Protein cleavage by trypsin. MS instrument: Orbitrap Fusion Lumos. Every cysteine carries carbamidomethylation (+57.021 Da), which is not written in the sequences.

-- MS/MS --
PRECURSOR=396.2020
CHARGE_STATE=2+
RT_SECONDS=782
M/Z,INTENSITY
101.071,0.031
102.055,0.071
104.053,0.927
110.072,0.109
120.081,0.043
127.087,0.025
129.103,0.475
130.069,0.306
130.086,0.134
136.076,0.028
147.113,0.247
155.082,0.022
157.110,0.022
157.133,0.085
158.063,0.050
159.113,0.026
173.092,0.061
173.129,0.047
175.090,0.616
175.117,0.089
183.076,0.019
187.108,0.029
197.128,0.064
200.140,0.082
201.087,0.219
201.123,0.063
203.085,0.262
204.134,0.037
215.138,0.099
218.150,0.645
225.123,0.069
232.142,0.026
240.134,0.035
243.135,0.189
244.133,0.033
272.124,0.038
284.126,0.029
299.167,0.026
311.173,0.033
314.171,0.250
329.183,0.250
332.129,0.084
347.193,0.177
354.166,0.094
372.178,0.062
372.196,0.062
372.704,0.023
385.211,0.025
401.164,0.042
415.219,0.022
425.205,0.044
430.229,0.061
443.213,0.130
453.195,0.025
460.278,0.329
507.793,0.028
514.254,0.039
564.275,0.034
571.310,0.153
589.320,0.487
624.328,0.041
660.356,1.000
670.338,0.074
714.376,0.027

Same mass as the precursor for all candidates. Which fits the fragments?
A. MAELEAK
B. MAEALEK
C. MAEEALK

Answer: A
Ion matches (b and y): 8 for A, 6 for B and 6 for C.

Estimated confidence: firm
Marked peaks:
147.113	y_1
218.150	y_2
347.193	y_3
460.278	y_4
589.320	y_5
660.356	y_6
203.085	b_2
332.129	b_3
129.103	y_1-H2O
130.086	y_1-NH3
200.140	y_2-H2O
201.123	y_2-NH3
329.183	y_3-H2O
571.310	y_5-H2O
175.090	a_2
173.092	internal AE-CO
183.076	internal AE-H2O
201.087	internal AE
215.138	internal EL-CO
225.123	internal EL-H2O
243.135	internal EL
314.171	internal AEL
354.166	internal ELE-H2O
372.178	internal ELE
443.213	internal AELE
102.055	imm E
104.053	imm M